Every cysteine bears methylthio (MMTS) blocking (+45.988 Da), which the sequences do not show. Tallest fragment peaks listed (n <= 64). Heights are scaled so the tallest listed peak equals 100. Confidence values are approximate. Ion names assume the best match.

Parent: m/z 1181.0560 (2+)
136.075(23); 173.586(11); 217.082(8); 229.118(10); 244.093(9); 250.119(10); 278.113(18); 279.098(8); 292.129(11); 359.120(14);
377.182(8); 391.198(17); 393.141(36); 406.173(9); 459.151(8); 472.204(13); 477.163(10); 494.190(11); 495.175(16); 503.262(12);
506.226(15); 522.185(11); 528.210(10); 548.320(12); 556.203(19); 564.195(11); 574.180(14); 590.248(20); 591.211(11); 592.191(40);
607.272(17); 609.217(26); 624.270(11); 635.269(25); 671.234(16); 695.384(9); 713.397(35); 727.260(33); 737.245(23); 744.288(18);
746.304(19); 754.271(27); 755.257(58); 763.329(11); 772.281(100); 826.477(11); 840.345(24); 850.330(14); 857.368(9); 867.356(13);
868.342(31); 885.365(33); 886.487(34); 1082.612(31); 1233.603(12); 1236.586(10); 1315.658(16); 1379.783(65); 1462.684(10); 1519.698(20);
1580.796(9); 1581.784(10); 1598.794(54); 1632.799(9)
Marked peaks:
503.26	y4
713.40	y6 +PL
826.48	y7 +L
1315.66	y12
1598.79	y14 +PW
229.12	b2 +LD
472.20	b4 +EN
635.27	b5 +Y
763.33	b6 +Q
695.38	y6-H2O
1580.80	y14-H2O
746.30	b6-NH3
607.27	a5
136.08	imm Y
Putative IDs:
- LDENYQPWGSESELPLHTVF: 90%
Mass error: +0.6 ppm; Bonds covered: 8 of 19; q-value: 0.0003; Protein match: Lactoperoxidase (Lpo, Q5SW46); Position in protein: 476-495; Taxon: Mus musculus; Precursor neutral mass: 2360.097 Da; Cleavage: one end was not made by the enzyme; Stretches of unproven order: L1-D2, E3-N4, P7-W8, G9-E13, P15-L16, H17-F20

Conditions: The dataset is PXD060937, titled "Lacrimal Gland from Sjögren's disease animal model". Biological source: Mus musculus. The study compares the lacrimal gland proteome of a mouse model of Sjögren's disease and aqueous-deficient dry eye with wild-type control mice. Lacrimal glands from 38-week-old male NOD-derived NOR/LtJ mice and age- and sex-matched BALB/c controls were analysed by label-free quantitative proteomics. Sample conditions: material: lacrimal gland; strain: NOR/LtJ (NOD-derived); health: Sjögren's disease model (dry eye); time: 38 weeks of age; extract: urea lysate, S-Trap tryptic digest. Digestion of the proteins employed trypsin. Instrument: Orbitrap Fusion ETD; fragmentation: HCD.